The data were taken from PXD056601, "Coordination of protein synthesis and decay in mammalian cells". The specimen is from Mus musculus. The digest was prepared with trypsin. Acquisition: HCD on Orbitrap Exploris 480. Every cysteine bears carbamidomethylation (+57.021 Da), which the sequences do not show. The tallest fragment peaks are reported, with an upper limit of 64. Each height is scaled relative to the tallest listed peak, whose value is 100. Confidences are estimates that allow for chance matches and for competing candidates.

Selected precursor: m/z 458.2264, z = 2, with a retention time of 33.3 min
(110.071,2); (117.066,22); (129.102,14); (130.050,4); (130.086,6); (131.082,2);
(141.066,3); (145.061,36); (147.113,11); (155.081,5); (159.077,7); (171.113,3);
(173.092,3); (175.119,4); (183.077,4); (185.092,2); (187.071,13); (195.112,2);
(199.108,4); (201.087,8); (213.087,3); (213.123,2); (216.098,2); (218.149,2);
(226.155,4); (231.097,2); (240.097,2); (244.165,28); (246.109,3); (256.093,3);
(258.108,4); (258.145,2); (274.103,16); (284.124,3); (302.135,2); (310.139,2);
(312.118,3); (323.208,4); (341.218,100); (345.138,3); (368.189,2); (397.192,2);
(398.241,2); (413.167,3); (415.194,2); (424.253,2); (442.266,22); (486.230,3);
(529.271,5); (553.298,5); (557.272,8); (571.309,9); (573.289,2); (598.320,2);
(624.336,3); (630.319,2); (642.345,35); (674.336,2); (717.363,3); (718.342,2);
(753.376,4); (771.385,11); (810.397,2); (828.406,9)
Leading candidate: SGEAETPPK (confidence 99%)
PTMs: none
Monoisotopic mass: 914.4345 Da
Precursor mass error: +4.1 ppm
Explained intensity: 86%
Backbone bonds with an ion: 8 of 8
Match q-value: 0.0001
Taxon: Mus musculus
Residues whose order the peaks leave open: none
Ions assigned:
a2: 117.066
y1-H2O: 129.102
y1-NH3: 130.086
b2: 145.061
y1: 147.113
internal GE-CO: 159.077
internal TP-CO: 171.113
internal EA-CO: 173.092
internal EA-H2O: 183.077
internal GE: 187.071
internal PP: 195.112
internal TP: 199.108
internal EA: 201.087
internal ET-H2O: 213.087
y4-NH3²⁺: 213.123
y2-H2O: 226.155
internal ET: 231.097
internal GEA-H2O: 240.097
y2: 244.165
a3: 246.109
b3-H2O: 256.093
internal GEA: 258.108
b3: 274.103
internal AET-H2O: 284.124
internal AET: 302.135
y3-H2O: 323.208
y3: 341.218
b4: 345.138
y4-H2O: 424.253
y4: 442.266
y5-H2O: 553.298
y5: 571.309
y6-H2O: 624.336
y6: 642.345
y7-H2O: 753.376
y7: 771.385
y8-H2O: 810.397
y8: 828.406